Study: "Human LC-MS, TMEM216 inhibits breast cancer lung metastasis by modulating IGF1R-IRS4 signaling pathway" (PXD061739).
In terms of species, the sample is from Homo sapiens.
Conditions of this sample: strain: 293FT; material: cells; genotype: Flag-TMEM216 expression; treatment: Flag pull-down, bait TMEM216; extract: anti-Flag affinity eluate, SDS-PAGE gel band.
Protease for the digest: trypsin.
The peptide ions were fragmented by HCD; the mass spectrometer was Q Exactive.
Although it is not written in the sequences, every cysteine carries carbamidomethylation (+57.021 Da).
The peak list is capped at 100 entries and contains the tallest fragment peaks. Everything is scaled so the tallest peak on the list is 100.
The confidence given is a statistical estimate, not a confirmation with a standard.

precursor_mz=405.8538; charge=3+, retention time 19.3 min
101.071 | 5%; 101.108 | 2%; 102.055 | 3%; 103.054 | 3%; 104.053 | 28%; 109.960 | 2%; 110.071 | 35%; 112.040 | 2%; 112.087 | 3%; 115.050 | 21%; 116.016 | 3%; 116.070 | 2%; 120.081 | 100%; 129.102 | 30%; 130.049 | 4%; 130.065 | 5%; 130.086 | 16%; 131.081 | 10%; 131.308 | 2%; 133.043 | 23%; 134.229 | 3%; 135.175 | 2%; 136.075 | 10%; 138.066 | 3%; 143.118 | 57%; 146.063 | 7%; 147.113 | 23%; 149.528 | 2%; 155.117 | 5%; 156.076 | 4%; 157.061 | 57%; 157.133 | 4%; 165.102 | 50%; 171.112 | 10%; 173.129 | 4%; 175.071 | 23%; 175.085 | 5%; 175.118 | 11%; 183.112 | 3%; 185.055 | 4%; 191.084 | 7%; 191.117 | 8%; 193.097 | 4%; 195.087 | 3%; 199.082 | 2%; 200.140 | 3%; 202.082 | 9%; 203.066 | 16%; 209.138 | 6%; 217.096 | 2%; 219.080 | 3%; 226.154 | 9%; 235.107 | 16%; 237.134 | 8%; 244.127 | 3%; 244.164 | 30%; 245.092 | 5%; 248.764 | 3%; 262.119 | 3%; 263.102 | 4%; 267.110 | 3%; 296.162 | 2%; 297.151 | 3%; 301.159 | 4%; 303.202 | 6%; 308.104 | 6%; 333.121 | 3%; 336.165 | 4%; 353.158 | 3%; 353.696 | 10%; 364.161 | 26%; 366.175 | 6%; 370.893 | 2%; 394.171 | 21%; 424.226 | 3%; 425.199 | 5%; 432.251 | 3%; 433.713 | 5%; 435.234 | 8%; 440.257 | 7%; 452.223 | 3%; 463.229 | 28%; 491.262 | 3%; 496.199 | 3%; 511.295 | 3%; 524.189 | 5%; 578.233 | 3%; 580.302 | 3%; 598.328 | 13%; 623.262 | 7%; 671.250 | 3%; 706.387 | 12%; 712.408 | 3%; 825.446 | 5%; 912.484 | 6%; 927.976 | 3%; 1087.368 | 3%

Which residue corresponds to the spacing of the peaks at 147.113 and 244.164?
The gap equals 97.051 and corresponds to proline (P), which has a residue mass of 97.053.

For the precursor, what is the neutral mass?
The expression (m/z − 1.00728) × 3 evaluates to 1214.540 Da.

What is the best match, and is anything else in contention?
SDFCPEHVPK
Estimated confidence: probable
Alternatives: none

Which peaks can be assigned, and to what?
{"101.108": "immonium K", "102.055": "immonium E", "110.071": "immonium H", "120.081": "immonium F", "129.102": "y1-H2O+", "130.086": "y1-NH3+", "133.043": "immonium C(cam)", "147.113": "y1+", "175.071": "a2+", "185.055": "b2-H2O+", "203.066": "b2+", "226.154": "y2-H2O+", "244.164": "y2+", "296.162": "y5-H2O++", "353.696": "y6++", "364.161": "internal PEH", "366.175": "internal EHV", "425.199": "y7-NH3++", "433.713": "y7++", "463.229": "internal PEHV", "524.189": "internal CPEH", "706.387": "y6+"}

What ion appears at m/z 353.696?
Assignment for m/z 353.696: y6++, i.e. the last 6 residues (PEHVPK), charge 2+.

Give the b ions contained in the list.
b2.

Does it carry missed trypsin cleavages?
Count: 0.

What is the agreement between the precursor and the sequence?
The calculated m/z comes out at 405.8536, for an error of +0.5 ppm.